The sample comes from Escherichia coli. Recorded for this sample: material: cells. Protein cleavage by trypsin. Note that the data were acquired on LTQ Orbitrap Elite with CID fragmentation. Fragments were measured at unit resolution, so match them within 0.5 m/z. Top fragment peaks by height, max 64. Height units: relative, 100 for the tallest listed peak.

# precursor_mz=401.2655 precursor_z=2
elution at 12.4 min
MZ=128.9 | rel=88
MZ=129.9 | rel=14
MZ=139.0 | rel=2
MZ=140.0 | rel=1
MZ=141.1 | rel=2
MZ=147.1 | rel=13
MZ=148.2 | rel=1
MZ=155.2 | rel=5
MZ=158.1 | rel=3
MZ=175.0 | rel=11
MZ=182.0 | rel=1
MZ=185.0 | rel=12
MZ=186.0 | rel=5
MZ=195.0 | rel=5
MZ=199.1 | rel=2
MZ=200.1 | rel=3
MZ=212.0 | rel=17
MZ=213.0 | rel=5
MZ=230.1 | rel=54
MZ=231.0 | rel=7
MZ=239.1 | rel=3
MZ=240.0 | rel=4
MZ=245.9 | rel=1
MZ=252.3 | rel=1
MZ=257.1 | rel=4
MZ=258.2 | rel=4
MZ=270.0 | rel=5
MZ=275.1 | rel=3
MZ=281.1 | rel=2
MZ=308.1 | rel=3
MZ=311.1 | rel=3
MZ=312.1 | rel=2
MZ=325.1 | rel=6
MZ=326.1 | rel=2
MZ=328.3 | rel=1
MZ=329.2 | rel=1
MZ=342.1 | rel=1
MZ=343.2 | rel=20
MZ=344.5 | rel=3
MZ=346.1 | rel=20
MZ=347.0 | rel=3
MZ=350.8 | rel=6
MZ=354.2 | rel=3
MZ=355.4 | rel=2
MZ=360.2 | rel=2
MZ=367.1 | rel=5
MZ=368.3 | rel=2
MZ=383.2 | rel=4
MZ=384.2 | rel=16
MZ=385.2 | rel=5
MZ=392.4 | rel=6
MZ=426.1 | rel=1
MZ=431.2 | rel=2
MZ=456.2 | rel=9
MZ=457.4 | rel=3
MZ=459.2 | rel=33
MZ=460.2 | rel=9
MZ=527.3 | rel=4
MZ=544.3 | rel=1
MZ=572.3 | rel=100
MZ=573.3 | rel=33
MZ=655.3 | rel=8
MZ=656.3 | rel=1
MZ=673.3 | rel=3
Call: TKLLAQK
Confidence in the match: very strong
Modifications: none; Theoretical neutral mass: 800.5120 Da; Mass error: +5.6 ppm; Matched intensity: 71%; Backbone bonds with an ion: 5 of 6; From protein: Large ribosomal subunit protein uL4 (rplD, P60725); Organism: Escherichia coli
Peak identities: 128.9: y1-H2O, 147.1: y1, 212.0: b2-H2O, 230.1: b2, 257.1: y2-H2O, 275.1: y2, 325.1: b3-H2O, 343.2: b3, 346.1: y3, 456.2: b4, 457.4: b4 13C, 459.2: y4, 460.2: y4 13C, 527.3: b5, 572.3: y5, 573.3: y5 13C, 655.3: b6, 656.3: b6 13C